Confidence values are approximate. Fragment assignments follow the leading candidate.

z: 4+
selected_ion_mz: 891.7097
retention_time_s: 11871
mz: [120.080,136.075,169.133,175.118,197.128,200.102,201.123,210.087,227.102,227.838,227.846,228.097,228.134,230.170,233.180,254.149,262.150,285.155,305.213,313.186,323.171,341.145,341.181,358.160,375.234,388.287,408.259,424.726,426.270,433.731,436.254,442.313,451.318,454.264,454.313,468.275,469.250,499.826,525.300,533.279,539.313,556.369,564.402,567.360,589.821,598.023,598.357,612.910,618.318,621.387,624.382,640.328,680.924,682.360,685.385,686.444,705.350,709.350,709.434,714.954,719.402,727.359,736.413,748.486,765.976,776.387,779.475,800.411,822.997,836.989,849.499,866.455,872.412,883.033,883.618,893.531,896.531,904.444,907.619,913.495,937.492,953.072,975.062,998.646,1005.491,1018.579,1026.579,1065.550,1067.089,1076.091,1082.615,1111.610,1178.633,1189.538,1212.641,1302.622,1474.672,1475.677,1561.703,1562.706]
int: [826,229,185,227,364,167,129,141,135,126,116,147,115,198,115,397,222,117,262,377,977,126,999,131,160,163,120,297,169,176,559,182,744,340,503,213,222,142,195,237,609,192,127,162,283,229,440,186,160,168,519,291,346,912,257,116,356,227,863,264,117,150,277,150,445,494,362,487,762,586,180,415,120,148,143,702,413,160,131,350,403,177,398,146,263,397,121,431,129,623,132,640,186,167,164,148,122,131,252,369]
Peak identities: 175.118 -> y1 +R; 262.150 -> y2 +S; 375.234 -> y3 +L; 618.318 -> y5 +NE; 705.350 -> y6 +S; 776.387 -> y7 +A; 904.444 -> y8 +Q; 1005.491 -> y9 +T; 907.619 -> b3 +(tmtpro)-GK(tmtpro)I; 454.313 -> b3++; 567.360 -> b5++ +PE; 624.382 -> b6++ +N; 680.924 -> b7++ +L; 709.434 -> b8++ +G; 765.976 -> b9++ +L; 822.997 -> b10++ +N; 896.531 -> b11++ +F; 953.072 -> b12++ +I; 1082.615 -> b15++ +SGD; 1189.538 -> y11-H3PO4; 1302.622 -> y12-H3PO4; 1474.672 -> y14-H3PO4; 1561.703 -> y15-H3PO4; 285.155 -> int. NLG; 341.145 -> int. PEN; 120.080 -> imm. F; 305.213 -> cleaved tag; 1475.677 -> y14-H3PO4 M+1; 1562.706 -> y15-H3PO4 M+1
Assignment: (tmtpro)-GK(tmtpro)IPENLGLNFISGDIS(ph)DTQASNELSR
Reliability: 90%
Not ruled out: (tmtpro)-GK(tmtpro)IPENLGLNFISGDISDT(ph)QASNELSR (prob. 5%)
The fragments leave the site open.
Modifications: a TMTpro tag on the N-terminus, a TMTpro tag on K2 and phosphorylation on S17; Elemental formula: C138[13C]14H250N37[15N]4O54P; Theoretical neutral mass: 3562.8166 Da; Precursor mass error: -1.9 ppm; Cleavages seen: 18 of 26; Protein match: Histone-lysine N-methyltransferase, H3 lysine-36 specific (NSD1, Q96L73); Taxon: Homo sapiens; Measured neutral mass: 3562.810 Da; Order not shown by the fragments: G1-I3, P4-E5, S13-D15, I16-D18, N23-E24

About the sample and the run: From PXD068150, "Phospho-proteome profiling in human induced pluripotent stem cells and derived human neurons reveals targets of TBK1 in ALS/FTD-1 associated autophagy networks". The specimen is from Homo sapiens. Experimental condition: method: TMTpro 18-plex, Orbitrap HCD MS2. enzyme=trypsin. The fragmentation method was HCD.